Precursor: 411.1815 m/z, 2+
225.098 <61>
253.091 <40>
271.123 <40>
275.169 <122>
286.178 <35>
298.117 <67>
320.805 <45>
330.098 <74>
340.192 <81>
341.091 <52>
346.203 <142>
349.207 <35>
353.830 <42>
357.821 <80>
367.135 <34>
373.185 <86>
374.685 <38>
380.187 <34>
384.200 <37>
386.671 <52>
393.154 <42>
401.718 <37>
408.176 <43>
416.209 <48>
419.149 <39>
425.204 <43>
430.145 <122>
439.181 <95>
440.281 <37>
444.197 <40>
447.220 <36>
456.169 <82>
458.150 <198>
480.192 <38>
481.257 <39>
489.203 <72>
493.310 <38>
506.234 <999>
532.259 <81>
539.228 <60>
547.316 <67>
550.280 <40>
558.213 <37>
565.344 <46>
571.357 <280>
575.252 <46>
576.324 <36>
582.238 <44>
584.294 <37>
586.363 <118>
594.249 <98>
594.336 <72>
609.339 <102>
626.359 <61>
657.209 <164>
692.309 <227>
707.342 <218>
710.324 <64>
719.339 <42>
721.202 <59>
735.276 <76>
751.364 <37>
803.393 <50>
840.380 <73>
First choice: EWC[Carbamidomethyl]AAGK (probable, 90%)
Modifications: carbamidomethylation on C3; Theoretical neutral mass: 820.3538 Da; Error: -6.5 ppm; Taxon: Periconia digitata; Observed mass: 820.348 Da; Order not fixed by the main ion series: A5-K7
Annotation: {"y3": 275.169, "b2-H2O": 298.117, "y4": 346.203, "b3-H2O": 458.150, "y5-NH3": 489.203, "y5": 506.234, "y6": 692.309}

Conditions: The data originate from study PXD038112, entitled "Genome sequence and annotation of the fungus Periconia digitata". The biological material was derived from Periconia digitata. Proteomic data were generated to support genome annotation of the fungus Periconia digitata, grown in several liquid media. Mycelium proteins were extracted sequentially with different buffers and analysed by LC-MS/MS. The sample: strain: Y3 (CNCM I-4278); material: mycelium. The protease used was trypsin. Instrument for these spectra: timsTOF Pro.